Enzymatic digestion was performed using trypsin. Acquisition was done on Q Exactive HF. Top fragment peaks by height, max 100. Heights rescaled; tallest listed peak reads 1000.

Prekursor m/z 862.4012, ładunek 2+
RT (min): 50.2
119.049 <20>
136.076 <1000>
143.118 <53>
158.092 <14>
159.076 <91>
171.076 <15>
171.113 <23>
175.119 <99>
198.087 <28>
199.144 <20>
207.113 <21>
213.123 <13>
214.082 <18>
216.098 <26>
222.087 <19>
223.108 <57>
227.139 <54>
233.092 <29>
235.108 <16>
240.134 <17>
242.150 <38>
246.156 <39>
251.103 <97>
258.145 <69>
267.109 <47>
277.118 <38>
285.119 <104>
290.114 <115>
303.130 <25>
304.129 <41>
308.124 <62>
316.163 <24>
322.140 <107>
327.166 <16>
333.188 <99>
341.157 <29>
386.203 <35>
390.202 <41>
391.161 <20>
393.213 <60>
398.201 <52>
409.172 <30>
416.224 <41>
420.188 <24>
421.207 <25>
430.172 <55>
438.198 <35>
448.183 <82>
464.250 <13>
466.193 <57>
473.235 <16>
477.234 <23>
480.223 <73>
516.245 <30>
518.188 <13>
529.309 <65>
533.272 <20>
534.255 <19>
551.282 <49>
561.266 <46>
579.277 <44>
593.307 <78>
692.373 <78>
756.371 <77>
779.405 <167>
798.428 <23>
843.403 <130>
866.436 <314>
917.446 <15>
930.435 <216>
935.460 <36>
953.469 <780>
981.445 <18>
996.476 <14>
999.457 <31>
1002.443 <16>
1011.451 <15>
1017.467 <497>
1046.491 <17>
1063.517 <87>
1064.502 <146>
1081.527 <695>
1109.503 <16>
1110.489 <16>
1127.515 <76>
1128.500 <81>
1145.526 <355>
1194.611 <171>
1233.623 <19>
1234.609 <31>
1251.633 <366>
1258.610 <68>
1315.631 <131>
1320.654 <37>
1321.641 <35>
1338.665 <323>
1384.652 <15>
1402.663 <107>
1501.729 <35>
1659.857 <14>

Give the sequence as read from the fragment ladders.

The precursor, m/z 862.4012 with charge state 2+, has neutral mass 1722.788 Da.

Beginning at water plus a proton (19.018), read the y ions from the C-terminus:
y1 175.119: +156.101 = R
y2 246.156: +71.037 = A
y3 333.188: +87.032 = S
y4 480.223: +147.035 = M(+15.99)
y5 593.307: +113.084 = L/I
y6 756.371: +163.064 = Y
y7 843.403: +87.032 = S
y8 930.435: +87.032 = S
y9 1017.467: +87.032 = S
y10 1145.526: +128.059 = Q
y11 1258.610: +113.084 = L/I
y12 1315.631: +57.021 = G
y13 1402.663: +87.032 = S
What is left from the last y ion to MH+: 321.13 = unidentified residues

b ions, from the N-terminus, starting at a proton (1.007):
b2 159.076: +158.069 = possibly A + S, or G + T
b3 322.140: +163.064 = Y
b4 409.172: +87.032 = S
b5 466.193: +57.021 = G
b6 579.277: +113.084 = L/I

Together the steps give <gap 158.069>YSGLQSSSYLM(ox)SAR, with each open stretch written as its mass. Any L could be I.

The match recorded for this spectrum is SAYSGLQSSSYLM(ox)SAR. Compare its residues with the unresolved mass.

158.069: SA, 158.069 by calculation
Calculated mass 1722.788 Da; observed 1722.788 Da.

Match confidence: 99%
Assigned peaks: 175.119 is y1, 246.156 is y2, 333.188 is y3, 480.223 is y4, 593.307 is y5, 756.371 is y6, 843.403 is y7, 930.435 is y8, 1017.467 is y9, 1145.526 is y10, 1258.610 is y11, 1315.631 is y12, 1402.663 is y13, 159.076 is b2, 322.140 is b3, 409.172 is b4, 466.193 is b5, 579.277 is b6, 158.092 is y1-NH3, 316.163 is y3-NH3, 416.224 is y4-CH4SO, 529.309 is y5-CH4SO, 692.373 is y6-CH4SO, 779.405 is y7-CH4SO, 866.436 is y8-CH4SO, 953.469 is y9-CH4SO, 999.457 is y9-H2O, 1081.527 is y10-CH4SO, 1127.515 is y10-H2O, 1128.500 is y10-NH3, 1194.611 is y11-CH4SO, 1251.633 is y12-CH4SO, 1338.665 is y13-CH4SO, 1384.652 is y13-H2O, 1501.729 is y14-CH4SO, 304.129 is b3-H2O, 391.161 is b4-H2O, 448.183 is b5-H2O, 561.266 is b6-H2O, 438.198 is a5, 551.282 is a6, 143.118 is GL-CO internal, 171.113 is GL internal, 198.087 is QS-H2O internal, 207.113 is AY-CO internal, 216.098 is QS internal, 223.108 is YS-CO internal, 233.092 is YS-H2O internal, 235.108 is AY internal, 240.134 is SGL-H2O internal, 242.150 is LQ internal, 251.103 is YS internal, 258.145 is SGL internal, 285.119 is QSS-H2O internal, 290.114 is YSG-H2O internal, 303.130 is QSS internal, 308.124 is YSG internal, 386.203 is SGLQ internal, 421.207 is YSGL internal, 136.076 is Y immonium